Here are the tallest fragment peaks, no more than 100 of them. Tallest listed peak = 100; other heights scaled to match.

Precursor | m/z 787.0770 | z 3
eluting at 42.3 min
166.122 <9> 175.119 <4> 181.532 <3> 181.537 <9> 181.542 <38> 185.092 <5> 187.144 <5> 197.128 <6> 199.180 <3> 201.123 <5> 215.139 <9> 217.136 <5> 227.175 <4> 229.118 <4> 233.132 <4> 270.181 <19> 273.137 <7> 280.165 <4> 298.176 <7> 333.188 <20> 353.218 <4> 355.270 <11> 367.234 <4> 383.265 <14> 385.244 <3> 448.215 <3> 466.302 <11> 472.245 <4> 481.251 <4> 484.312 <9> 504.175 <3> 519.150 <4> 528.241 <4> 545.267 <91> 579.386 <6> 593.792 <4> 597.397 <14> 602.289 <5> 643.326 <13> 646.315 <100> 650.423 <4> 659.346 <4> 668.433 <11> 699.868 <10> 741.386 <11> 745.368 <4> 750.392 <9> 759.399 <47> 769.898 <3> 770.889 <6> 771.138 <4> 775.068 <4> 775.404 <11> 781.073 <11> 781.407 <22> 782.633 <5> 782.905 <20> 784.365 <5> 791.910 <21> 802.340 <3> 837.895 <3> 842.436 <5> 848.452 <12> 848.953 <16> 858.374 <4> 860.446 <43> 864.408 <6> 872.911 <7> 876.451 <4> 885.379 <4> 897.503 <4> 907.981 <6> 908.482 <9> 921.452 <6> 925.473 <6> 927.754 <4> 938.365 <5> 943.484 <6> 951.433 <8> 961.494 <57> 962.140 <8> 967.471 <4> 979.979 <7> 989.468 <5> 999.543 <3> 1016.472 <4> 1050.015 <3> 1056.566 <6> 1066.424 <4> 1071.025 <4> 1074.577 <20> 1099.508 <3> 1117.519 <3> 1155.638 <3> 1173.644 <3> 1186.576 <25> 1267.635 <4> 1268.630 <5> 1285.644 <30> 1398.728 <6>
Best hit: VGLITLANDC(cam)EVLTTLTPDTGR 99%
Formula: C100H171N27O36S; Precursor error: -0.4 ppm; Matched intensity: 66%; Bond coverage: 16 of 21; Species: Homo sapiens; Neutral mass: 2358.209 Da; Order not shown by the fragments: V1-L3, N8-D9, C10-E11, T20-G21
Matched peaks: y1 (175.119), internal-IT-CO (187.144), internal-IT-H2O (197.128), internal-LI-CO (199.180), internal-EV-CO (201.123), internal-IT (215.139), internal-LI (227.175), internal-EV (229.118), b3 (270.181), y5²⁺ (273.137), y3 (333.188), a4 (355.270), b4 (383.265), internal-GLIT (385.244), y4 (448.215), b5-H2O (466.302), y9-H2O²⁺ (472.245), y9²⁺ (481.251), b5 (484.312), internal-DC(cam)EV (504.175), internal-NDC(cam)E (519.150), y5-NH3 (528.241), y5 (545.267), b6-H2O (579.386), b6 (597.397), y6 (646.315), b7-H2O (650.423), b7 (668.433), y7-H2O (741.386), y7 (759.399), p-H2O³⁺ (781.073), p-NH3³⁺ (781.407), y8-H2O (842.436), y8 (860.446), y16-H2O²⁺ (872.911), b9 (897.503), y9-H2O (943.484), y9 (961.494), y18-H2O²⁺ (979.979), y10-H2O (1056.566), y10 (1074.577), y11-H2O (1155.638), y11 (1173.644), b11 (1186.576), b12-H2O (1267.635), b12-H2O isotope (1268.630), b12 (1285.644), b13 (1398.728)

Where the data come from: The sample originates from Homo sapiens. Cells crosslinked with SDA and UV, streptavidin pull-down, TEV elution, digestion; peptides fractionated by size exclusion (Superdex 30) then SCX; Orbitrap Eclipse, BoxCar acquisition, optional FAIMS. Experimental condition: treatment: in situ SDA crosslinking with UV; fraction: SEC fraction 5. Digestion: trypsin. The mass spectrometer used for acquisition was Orbitrap Eclipse.